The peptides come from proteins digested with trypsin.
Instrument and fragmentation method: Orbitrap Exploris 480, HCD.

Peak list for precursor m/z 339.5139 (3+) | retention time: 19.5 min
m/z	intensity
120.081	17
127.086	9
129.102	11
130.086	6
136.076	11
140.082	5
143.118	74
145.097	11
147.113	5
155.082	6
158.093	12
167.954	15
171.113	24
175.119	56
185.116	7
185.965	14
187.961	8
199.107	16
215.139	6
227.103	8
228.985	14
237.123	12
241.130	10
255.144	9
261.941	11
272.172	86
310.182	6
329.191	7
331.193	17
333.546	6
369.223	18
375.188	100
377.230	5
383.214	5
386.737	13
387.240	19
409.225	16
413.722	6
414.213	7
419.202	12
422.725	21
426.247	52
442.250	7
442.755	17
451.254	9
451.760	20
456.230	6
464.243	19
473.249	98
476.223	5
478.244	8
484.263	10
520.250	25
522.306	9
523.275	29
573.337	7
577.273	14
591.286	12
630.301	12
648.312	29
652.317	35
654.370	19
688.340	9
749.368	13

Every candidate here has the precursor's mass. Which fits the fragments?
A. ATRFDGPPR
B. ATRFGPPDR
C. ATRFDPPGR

Pick A, ATRFDGPPR. Counting the matched b and y ions gives 11 for A, 5 for B and 7 for C.

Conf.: 0.99
Peak labels:
y(1) 175.119
y(2) 272.172
y(3) 369.223
y(3)++ 185.116
y(4) 426.247
y(6) 688.340
y(7)++ 422.725
y(8)++ 473.249
b(3) 329.191
b(5) 591.286
b(6) 648.312
y(1)-NH3 158.093
y(2)-NH3 255.144
y(4)-NH3 409.225
y(7)-H2O++ 413.722
y(7)-NH3++ 414.213
y(8)-H2O++ 464.243
b(2)-H2O 155.082
b(6)-H2O 630.301
a(2) 145.097
int. RFD 419.202
int. RFDG 476.223
int. TRFD 520.250
imm. F 120.081